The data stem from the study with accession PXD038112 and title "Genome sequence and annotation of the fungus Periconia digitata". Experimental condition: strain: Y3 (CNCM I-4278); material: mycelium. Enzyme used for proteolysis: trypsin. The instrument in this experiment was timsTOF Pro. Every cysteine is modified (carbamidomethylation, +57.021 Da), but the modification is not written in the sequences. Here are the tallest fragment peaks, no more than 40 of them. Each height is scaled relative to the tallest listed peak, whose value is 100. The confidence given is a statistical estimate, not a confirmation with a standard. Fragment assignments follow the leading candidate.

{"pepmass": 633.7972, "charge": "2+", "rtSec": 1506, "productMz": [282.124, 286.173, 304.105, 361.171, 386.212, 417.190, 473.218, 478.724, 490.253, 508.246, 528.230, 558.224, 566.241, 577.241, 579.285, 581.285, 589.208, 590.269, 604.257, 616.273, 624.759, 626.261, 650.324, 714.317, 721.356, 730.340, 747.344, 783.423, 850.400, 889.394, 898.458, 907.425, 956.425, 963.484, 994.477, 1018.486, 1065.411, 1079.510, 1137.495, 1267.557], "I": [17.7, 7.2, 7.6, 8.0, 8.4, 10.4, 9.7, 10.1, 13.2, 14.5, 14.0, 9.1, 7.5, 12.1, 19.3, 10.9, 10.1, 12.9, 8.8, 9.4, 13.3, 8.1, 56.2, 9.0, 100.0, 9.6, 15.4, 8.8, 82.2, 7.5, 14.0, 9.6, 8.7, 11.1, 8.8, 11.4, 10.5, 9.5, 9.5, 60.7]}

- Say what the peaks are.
  417.190 = b4, 508.246 = y4, 528.230 = b5-H2O, 579.285 = y5, 581.285 = y11-H2O++, 650.324 = y6, 721.356 = y7, 850.400 = y8, 963.484 = y9

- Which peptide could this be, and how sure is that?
    STDLEAAAFGER - confident

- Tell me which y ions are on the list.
  y4, y5, y6, y7, y8 and y9.

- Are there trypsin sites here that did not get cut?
  No missed sites.